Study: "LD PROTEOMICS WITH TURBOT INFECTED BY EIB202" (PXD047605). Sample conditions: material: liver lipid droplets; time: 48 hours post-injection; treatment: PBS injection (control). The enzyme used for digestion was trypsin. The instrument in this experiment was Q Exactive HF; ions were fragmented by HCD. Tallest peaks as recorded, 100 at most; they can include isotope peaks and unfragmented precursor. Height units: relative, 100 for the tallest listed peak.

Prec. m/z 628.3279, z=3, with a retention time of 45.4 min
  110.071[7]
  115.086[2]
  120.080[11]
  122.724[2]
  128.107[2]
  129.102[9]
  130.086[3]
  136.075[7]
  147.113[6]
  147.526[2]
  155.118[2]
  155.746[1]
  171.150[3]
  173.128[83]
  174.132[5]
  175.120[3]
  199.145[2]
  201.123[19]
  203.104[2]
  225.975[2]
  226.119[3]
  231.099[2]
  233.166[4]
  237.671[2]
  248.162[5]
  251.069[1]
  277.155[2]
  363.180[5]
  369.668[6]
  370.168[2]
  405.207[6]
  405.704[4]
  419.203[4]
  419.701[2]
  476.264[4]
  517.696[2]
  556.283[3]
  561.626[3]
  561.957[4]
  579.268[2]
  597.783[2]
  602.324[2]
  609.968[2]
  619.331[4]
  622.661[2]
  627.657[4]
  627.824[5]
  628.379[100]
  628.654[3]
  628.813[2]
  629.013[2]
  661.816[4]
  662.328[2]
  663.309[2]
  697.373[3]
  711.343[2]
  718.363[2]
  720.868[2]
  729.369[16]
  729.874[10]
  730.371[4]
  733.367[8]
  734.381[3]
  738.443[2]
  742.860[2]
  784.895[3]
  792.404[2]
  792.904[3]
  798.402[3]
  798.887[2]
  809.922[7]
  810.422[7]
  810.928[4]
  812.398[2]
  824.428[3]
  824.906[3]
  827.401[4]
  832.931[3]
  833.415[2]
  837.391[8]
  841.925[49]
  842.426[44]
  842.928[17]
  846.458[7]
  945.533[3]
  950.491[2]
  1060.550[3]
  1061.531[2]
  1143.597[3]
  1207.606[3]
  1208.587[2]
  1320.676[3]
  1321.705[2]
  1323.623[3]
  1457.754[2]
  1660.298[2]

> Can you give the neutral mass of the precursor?
The neutral mass is 1881.962 Da, from (m/z − 1.00728) × 3.

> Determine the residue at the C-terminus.
K, that is, lysine.

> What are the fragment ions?
173.13 a2 | 841.93 y14++ | 842.43 y14++ isotope | 201.12 b2 | 842.93 y14++ 2nd isotope | 729.37 y12++ | 729.87 y12++ isotope | 129.10 y1-H2O | 733.37 y6 | 110.07 imm(H) | 809.92 y14-CH4SO++ | 846.46 y7 | 810.42 y14-CH4SO++ isotope | 147.11 y1 | 248.16 y2 | 363.18 int(PQH) | 174.13 a2 isotope | 476.26 int(PQHI) | 810.93 y14-CH4SO++ 2nd isotope | 619.33 y5 | 730.37 y12++ 2nd isotope | 784.90 y13-NH3++ | 1143.60 y10-CH4SO | 945.53 y8 | 832.93 y14-H2O++ | 697.37 y12-CH4SO++ | 1060.55 y9 | 130.09 y1-NH3 | 226.12 int(PQ) | 1320.68 y11 | 1207.61 y10 | 1457.75 y12 | 720.87 y12-NH3++ | 833.42 y14-NH3++ | 622.66 prec-NH3+++

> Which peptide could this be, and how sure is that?
TVPQHIM(+15.99)DVINEELTK
Confidence: 0.90
Competing matches: -

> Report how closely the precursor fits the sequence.
m/z calculated: 628.3241. Resulting error: +6.0 ppm.